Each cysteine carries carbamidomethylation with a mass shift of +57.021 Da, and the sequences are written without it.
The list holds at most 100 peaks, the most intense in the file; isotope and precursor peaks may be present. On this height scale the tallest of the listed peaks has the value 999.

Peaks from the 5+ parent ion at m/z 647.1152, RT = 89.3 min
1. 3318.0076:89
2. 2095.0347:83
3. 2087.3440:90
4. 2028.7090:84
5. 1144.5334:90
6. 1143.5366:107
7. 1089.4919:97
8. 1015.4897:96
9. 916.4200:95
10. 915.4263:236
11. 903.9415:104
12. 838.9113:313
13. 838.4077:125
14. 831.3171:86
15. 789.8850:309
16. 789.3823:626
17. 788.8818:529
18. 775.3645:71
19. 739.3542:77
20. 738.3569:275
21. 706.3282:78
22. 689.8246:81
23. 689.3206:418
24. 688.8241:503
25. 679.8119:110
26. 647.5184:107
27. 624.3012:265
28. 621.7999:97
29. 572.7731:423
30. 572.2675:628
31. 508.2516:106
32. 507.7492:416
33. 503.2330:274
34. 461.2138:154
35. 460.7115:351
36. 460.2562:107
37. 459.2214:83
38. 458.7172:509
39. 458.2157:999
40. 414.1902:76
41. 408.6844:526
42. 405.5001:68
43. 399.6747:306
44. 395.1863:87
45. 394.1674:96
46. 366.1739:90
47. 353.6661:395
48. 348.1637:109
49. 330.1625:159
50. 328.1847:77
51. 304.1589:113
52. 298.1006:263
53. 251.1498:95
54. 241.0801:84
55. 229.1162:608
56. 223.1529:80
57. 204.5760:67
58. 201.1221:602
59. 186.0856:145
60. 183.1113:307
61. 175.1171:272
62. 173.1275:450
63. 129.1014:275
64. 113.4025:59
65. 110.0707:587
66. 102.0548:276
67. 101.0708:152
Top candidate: HIDHPSEVVEVGQEVTVEVLDVDMDRER - confident
Mods: none
Chemical formula: C136H219N39O50S
Calculated mass: 3230.5514 Da
Mass error: -3.6 ppm
Matched intensity: 84%
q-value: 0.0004
Protein match: Small ribosomal subunit protein bS1 (rpsA, Q9S2K5)
Residues: 247-274
Organism: Streptomyces coelicolor
Fragment matches:
- b8(2+), 458.2157
- b10(2+), 572.2675
- y13(2+) iso1, 789.3823
- int ID, 229.1162
- int VT, 201.1221
- imm. H, 110.0707
- y13(2+), 788.8818
- b7(2+), 408.6844
- b8(2+) iso1, 458.7172
- y11(2+), 688.8241
- int VT-CO, 173.1275
- b10(2+) iso1, 572.7731
- y11(2+) iso1, 689.3206
- b9(2+), 507.7492
- y5(2+), 353.6661
- y7(2+), 460.7115
- y13(2+) iso2, 789.8850
- int VT-H2O, 183.1113
- b7-H2O(2+), 399.6747
- imm. E, 102.0548
- y12(2+), 738.3569
- b4, 503.2330
- y1, 175.1171
- y10(2+), 624.3012
- b8, 915.4263
- int EVT, 330.1625
- y7(2+) iso1, 461.2138
- imm. Q, 101.0708
- int GQ, 186.0856
- y14(2+), 838.4077
- y2, 304.1589
- y11-H2O(2+), 679.8119
- b3-H2O, 348.1637
- y3, 460.2562
- b10, 1143.5366
- b9(2+) iso1, 508.2516
- b11(2+), 621.7999
- b2, 251.1498
- b3, 366.1739
- b10 iso1, 1144.5334
- b8(2+) iso2, 459.2214
- y11(2+) iso2, 689.8246
- a2, 223.1529
- y5, 706.3282
- int EVV, 328.1847

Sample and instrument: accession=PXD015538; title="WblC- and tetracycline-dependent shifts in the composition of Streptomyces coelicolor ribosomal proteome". Sample organism: Streptomyces coelicolor A3(2). YEME cultures treated with 0.25 µg/ml tetracycline for 2 h; 70S ribosomes purified by sucrose gradient, urea denatured, reduced, alkylated, trypsin digested, C18 cleaned; nanoLC C18 100 min gradient, Q Exactive HCD, label-free quantification in MaxQuant. The sample: strain: A3(2); material: 70S ribosome fraction; genotype: wblC deletion mutant; treatment: tetracycline; dose: 0.25 µg/ml; time: 2 h. Enzyme used for proteolysis: trypsin. The instrument was Q Exactive, and the fragmentation method was HCD.